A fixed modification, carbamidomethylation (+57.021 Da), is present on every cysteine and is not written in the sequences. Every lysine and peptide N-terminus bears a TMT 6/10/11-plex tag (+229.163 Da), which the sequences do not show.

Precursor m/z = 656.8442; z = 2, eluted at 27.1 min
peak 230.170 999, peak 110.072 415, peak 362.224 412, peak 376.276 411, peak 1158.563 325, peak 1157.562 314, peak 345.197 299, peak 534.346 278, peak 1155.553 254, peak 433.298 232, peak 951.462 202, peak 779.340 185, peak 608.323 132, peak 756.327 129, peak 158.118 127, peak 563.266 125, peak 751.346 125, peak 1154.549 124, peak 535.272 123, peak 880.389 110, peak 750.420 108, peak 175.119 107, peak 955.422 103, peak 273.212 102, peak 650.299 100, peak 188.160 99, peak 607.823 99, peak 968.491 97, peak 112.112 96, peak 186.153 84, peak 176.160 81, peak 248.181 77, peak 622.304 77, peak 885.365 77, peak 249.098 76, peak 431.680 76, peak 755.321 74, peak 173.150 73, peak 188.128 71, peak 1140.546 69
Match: DW(+31.99)SETGK
P(correct): 0.90
Other contenders: none found
Modified residues: dioxidation on W2
Formula: C51[13C]8H91N11[15N]2O20
Precursor error: +2.0 ppm
Matched intensity: 49%
Backbone bonds with an ion: 6 of 6
From protein: Carnosine N-methyltransferase (Carnmt1, Q80UY1)
Protein's organism: Mus musculus
Order not shown by the fragments: none
Peaks accounted for:
230.170 cleaved tag
345.197 b1
376.276 y1
433.298 y2
534.346 y3
535.272 a2
563.266 b2
622.304 a3
650.299 b3
750.420 y5
751.346 a4
779.340 b4
880.389 b5
951.462 y6-NH3
968.491 y6

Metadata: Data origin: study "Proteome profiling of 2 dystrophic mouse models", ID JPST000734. Biological source: Mus musculus. Experimental condition: strain: C57BL/6 background; material: tibialis anterior muscle; health: mixed: healthy and Duchenne muscular dystrophy models; time: 80 weeks of age; multiplexed genotypes: wild type, mdx, mdx52 (3 mice each); fraction: IEF fraction 33. The digesting enzyme was trypsin. Instrument and fragmentation method: Q Exactive, HCD.